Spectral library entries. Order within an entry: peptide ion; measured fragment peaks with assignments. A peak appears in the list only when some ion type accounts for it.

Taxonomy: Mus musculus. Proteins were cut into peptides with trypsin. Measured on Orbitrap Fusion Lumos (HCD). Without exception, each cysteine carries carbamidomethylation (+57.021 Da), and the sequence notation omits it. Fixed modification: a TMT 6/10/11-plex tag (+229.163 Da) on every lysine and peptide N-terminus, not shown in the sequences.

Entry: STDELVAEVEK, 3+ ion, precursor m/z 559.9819
173.092 / 5% (internal AE-CO), 201.087 / 11% (internal AE), 230.170 / 34% (whole tag), 244.157 / 4% (y2-H2O(2+)), 376.275 / 53% (y1), 487.307 / 12% (y2-H2O), 505.318 / 72% (y2), 533.276 / 27% (b3),
604.386 / 35% (y3), 634.324 / 10% (a4), 662.319 / 96% (b4), 715.417 / 8% (y4-H2O), 733.428 / 17% (y4), 747.408 / 15% (a5), 775.403 / 100% (b5), 804.466 / 25% (y5),
846.473 / 4% (a6), 874.471 / 22% (b6), 945.508 / 13% (b7), 1074.548 / 9% (b8)
Probability: 99%

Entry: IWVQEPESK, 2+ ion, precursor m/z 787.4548
230.170 / 100% (whole tag), 315.259 / 20% (a1), 343.254 / 27% (b1), 376.275 / 18% (y1), 463.306 / 14% (y2), 529.333 / 22% (b2), 600.407 / 6% (a3), 628.402 / 11% (b3),
689.403 / 37% (y4), 756.459 / 15% (b4), 818.445 / 11% (y5), 885.506 / 12% (b5), 946.505 / 7% (y6), 1045.574 / 6% (y7), 1231.653 / 8% (y8)
Probability: 99%

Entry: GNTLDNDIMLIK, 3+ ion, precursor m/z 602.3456
230.077 / 13% (internal DN), 230.170 / 48% (whole tag), 345.104 / 9% (internal DND), 376.275 / 100% (y1), 401.234 / 9% (b2), 472.297 / 9% (y6-H2O(2+)), 489.359 / 72% (y2), 502.282 / 44% (b3),
615.366 / 31% (b4), 730.392 / 36% (b5), 733.483 / 36% (y4), 844.434 / 7% (b6), 959.462 / 95% (b7), 1072.547 / 8% (b8)
Probability: 99%

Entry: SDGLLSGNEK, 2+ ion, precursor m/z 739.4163
230.170 / 100% (whole tag), 289.207 / 11% (a1), 317.202 / 19% (b1), 376.275 / 40% (y1), 432.229 / 69% (b2), 489.250 / 36% (b3), 505.318 / 14% (y2), 574.339 / 45% (a4),
602.334 / 70% (b4), 619.361 / 12% (y3), 676.382 / 31% (y4), 687.424 / 12% (a5), 715.418 / 40% (b5), 730.411 / 18% (parent-H2O(2+)), 730.902 / 8% (parent-NH3(2+)), 763.414 / 55% (y5),
774.455 / 5% (a6), 784.440 / 7% (b6-H2O), 802.450 / 19% (b6), 859.472 / 11% (b7), 876.498 / 37% (y6), 945.520 / 5% (a8), 973.514 / 17% (b8), 989.583 / 7% (y7),
1046.604 / 44% (y8), 1074.561 / 8% (a9), 1102.557 / 18% (b9), 1161.634 / 10% (y9)
Probability: 99%

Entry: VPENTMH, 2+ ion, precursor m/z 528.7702
110.071 / 15% (Imm-H), 156.077 / 100% (y1), 227.102 / 7% (internal PE), 230.170 / 69% (whole tag), 287.117 / 10% (y2), 301.243 / 32% (a1), 329.238 / 94% (b1), 341.146 / 13% (internal PEN),
442.192 / 9% (internal PENT), 555.333 / 36% (b3), 669.376 / 51% (b4), 742.429 / 29% (a5), 752.414 / 15% (b5-H2O), 770.423 / 40% (b5)
Probability: 95%